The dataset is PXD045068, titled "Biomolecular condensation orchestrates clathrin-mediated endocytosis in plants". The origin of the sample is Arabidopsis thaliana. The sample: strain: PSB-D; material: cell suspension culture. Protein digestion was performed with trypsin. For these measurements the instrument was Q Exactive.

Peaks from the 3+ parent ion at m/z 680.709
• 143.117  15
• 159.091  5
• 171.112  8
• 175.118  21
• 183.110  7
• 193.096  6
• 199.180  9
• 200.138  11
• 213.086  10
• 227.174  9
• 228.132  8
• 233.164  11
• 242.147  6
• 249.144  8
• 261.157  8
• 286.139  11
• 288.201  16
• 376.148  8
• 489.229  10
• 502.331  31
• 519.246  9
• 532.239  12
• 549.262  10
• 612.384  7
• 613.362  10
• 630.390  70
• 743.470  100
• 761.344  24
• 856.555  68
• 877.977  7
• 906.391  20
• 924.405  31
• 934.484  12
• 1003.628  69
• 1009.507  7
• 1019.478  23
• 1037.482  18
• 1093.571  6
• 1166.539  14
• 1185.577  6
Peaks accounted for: 175.118 (y_1+ +R), 288.201 (y_2+ +L), 502.331 (y_4+ +TI), 630.390 (y_5+ +Q), 743.470 (y_6+ +L), 856.555 (y_7+ +L), 1003.628 (y_8+ +F), 228.132 (b_2+ +QV), 549.262 (b_5+ +GYT), 761.344 (b_7+ +PD), 924.405 (b_8+ +Y), 1037.482 (b_9+ +L), 612.384 (y_5-H2O+), 613.362 (y_5-NH3+), 532.239 (b_5-NH3+), 906.391 (b_8-H2O+), 1019.478 (b_9-H2O+), 1166.539 (b_10-H2O+), 200.138 (a_2+), 199.180 (internal-LL-CO), 213.086 (internal-PD), 227.174 (internal-LL), 233.164 (internal-LF-CO), 242.147 (internal-LQ), 261.157 (internal-LF), 376.148 (internal-PDY), 489.229 (internal-PDYL)
Ranking: {"QVGYTPDYLFLLQTILR": "almost certain"}
Mods: none; Elemental formula: C97H150N22O26; Bond coverage: 11 of 16; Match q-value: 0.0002; From protein: Clathrin heavy chain 2 (CHC2, Q0WLB5); Taxon: Arabidopsis thaliana; Precursor neutral mass: 2039.105 Da; Residues the ladder does not order: Q1-V2, G3-T5, P6-D7, T14-I15